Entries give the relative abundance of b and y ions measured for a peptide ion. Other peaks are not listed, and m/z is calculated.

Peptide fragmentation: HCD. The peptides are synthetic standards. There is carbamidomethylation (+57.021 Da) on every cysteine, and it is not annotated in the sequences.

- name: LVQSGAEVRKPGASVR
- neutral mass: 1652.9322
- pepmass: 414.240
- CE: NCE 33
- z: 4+
• peak 657.368 I=999 y13(2+)
• peak 613.852 I=705 y12(2+)
• peak 485.301 I=628 y9(2+)
• peak 549.823 I=424 y10(2+)
• peak 586.331 I=338 y6
• peak 409.570 I=227 y12(3+)
• peak 293.669 I=222 y6(2+)
• peak 438.581 I=219 y13(3+)
• peak 489.278 I=193 y5
• peak 585.341 I=181 y11(2+)
• peak 213.160 I=162 b2
• peak 175.119 I=158 y1
• peak 435.767 I=127 y8(2+)
• peak 721.397 I=111 y14(2+)
• peak 390.563 I=110 y11(3+)
• peak 323.870 I=84 y9(3+)
• peak 361.219 I=82 y3
• peak 714.426 I=59 y7
• peak 432.257 I=58 y4
• peak 366.884 I=56 y10(3+)
• peak 357.716 I=21 y7(2+)
• peak 341.218 I=16 b3

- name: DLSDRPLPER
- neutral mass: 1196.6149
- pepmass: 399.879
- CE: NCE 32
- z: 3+
• peak 485.259 I=999 y8(2+)
• peak 175.119 I=259 y1
• peak 384.230 I=255 y6(2+)
• peak 611.351 I=225 y5
• peak 401.214 I=180 y3
• peak 441.743 I=66 y7(2+)
• peak 229.118 I=45 b2
• peak 514.298 I=26 y4
• peak 541.801 I=21 y9(2+)
• peak 306.179 I=20 y5(2+)
• peak 304.162 I=16 y2
• peak 587.278 I=14 b5
• peak 797.415 I=4 b7
• peak 316.150 I=3 b3
• peak 294.143 I=2 b5(2+)

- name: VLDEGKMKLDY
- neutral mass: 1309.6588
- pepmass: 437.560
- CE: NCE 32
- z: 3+
• peak 182.081 I=999 y1
• peak 297.108 I=526 y2
• peak 549.760 I=464 y9(2+)
• peak 669.328 I=384 y5
• peak 606.302 I=355 y10(2+)
• peak 854.444 I=344 y7
• peak 538.287 I=270 y4
• peak 427.726 I=244 y7(2+)
• peak 1098.514 I=159 y9
• peak 492.247 I=149 y8(2+)
• peak 983.487 I=125 y8
• peak 213.160 I=94 b2
• peak 797.423 I=85 y6
• peak 410.192 I=81 y3
• peak 328.187 I=50 b3

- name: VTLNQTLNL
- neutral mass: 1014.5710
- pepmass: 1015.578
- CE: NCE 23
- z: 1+
• peak 770.441 I=999 b7
• peak 884.484 I=897 b8
• peak 657.357 I=623 b6
• peak 556.309 I=577 b5
• peak 702.378 I=287 y6
• peak 588.335 I=243 y5
• peak 815.462 I=235 y7
• peak 428.250 I=85 b4
• peak 460.277 I=62 y4
• peak 916.510 I=35 y8
• peak 246.145 I=32 y2
• peak 314.207 I=13 b3
• peak 359.229 I=13 y3
• peak 201.123 I=9 b2

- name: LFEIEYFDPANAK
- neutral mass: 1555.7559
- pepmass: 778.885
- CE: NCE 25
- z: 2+
• peak 390.202 I=999 b3
• peak 500.283 I=840 y5
• peak 261.160 I=771 b2
• peak 1054.484 I=760 y9
• peak 925.441 I=697 y8
• peak 762.378 I=527 y7
• peak 615.310 I=390 y6
• peak 1296.611 I=333 y11
• peak 1167.568 I=331 y10
• peak 147.113 I=217 y1
• peak 503.286 I=205 b4
• peak 632.329 I=182 b5
• peak 942.461 I=182 b7
• peak 795.392 I=134 b6
• peak 332.193 I=92 y3
• peak 218.150 I=56 y2

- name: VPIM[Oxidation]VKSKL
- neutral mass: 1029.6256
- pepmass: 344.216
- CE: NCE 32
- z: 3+
• peak 721.428 I=999 y6
• peak 475.324 I=772 y4
• peak 347.229 I=660 y3
• peak 574.392 I=633 y5
• peak 417.760 I=425 y7(2+)
• peak 260.197 I=421 y2
• peak 132.102 I=354 y1
• peak 197.128 I=323 b2
• peak 361.217 I=289 y6(2+)
• peak 466.286 I=282 y8(2+)
• peak 834.512 I=269 y7
• peak 457.248 I=162 b4
• peak 287.700 I=30 y5(2+)

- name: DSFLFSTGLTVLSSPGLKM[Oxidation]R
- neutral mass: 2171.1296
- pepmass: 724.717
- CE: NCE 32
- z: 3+
• peak 350.135 I=999 b3
• peak 855.466 I=908 y16(2+)
• peak 891.472 I=905 y8
• peak 1004.556 I=719 y9
• peak 781.932 I=594 y15(2+)
• peak 717.408 I=464 y6
• peak 804.440 I=366 y7
• peak 1204.672 I=364 y11
• peak 1103.624 I=300 y10
• peak 687.892 I=276 y13(2+)
• peak 463.219 I=259 b4
• peak 912.008 I=247 y17(2+)
• peak 738.416 I=230 y14(2+)
• peak 203.066 I=207 b2
• peak 175.119 I=120 y1
• peak 359.207 I=114 y6(2+)
• peak 659.382 I=100 y12(2+)
• peak 552.316 I=89 y10(2+)
• peak 602.840 I=83 y11(2+)
• peak 502.781 I=72 y9(2+)
• peak 620.355 I=69 y5